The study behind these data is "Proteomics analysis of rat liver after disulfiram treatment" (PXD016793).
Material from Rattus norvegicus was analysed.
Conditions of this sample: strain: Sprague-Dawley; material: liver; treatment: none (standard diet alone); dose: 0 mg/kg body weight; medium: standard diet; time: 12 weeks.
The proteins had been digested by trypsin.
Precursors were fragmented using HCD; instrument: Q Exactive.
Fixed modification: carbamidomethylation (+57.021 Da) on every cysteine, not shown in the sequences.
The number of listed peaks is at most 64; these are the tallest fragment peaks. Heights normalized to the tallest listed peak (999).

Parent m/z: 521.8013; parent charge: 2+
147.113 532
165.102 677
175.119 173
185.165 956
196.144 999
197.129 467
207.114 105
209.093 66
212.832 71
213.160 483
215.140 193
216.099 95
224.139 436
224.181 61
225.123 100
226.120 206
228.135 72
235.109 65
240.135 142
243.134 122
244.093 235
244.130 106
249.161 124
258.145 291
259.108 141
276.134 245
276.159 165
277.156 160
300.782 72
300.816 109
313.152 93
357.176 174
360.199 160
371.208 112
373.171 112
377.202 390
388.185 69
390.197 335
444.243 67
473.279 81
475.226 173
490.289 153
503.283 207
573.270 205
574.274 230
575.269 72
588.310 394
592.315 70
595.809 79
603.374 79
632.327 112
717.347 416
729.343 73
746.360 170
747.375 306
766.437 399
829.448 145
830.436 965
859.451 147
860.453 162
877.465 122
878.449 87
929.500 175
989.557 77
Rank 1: IVLQ(deam)IDNAR (0.75); VILEIDNAR (0.15); IVLEIDNAR (0.10)
Another sequence also explains some of the peaks.
Observed mass: 1041.588 Da
Identified fragments for the first candidate: 175.119 -> y1; 360.199 -> y3; 475.226 -> y4; 588.310 -> y5; 717.347 -> y6; 830.436 -> y7; 929.500 -> y8; 213.160 -> b2; 185.165 -> a2